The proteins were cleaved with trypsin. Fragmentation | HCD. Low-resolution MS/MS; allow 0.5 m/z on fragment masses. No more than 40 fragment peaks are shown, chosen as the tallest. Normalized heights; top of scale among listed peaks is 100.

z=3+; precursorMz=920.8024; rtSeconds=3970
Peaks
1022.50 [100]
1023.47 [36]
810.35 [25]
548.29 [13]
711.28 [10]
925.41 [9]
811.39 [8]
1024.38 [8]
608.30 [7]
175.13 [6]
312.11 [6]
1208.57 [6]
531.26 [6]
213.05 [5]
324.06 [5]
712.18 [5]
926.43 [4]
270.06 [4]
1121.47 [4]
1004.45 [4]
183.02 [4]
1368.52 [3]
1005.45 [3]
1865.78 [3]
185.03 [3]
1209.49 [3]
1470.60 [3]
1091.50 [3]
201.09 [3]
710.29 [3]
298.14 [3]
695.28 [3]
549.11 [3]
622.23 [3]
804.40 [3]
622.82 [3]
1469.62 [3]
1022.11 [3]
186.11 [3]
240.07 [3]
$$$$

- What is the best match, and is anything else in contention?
  LSSPPEVGKPVTVTC[+57.0215]SVPDVYPFER - almost certain

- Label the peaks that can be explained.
  175.13 [y1] | 183.02 [b2-18] | 201.09 [b2] | 270.06 [b3-18] | 531.26 [y4-17] | 548.29 [y4] | 549.11 [y4 iso1] | 710.29 [b7] | 711.28 [y5] | 712.18 [y5 iso1] | 810.35 [y6] | 811.39 [y6 iso1] | 925.41 [y7] | 926.43 [y7 iso1] | 1004.45 [y8-18] | 1022.50 [y8] | 1023.47 [y8 iso1] | 1091.50 [b11] | 1121.47 [y9] | 1208.57 [y10] | 1209.49 [y10 iso1] | 1368.52 [y11] | 1469.62 [y12] | 1470.60 [y12 iso1] | 1865.78 [y16]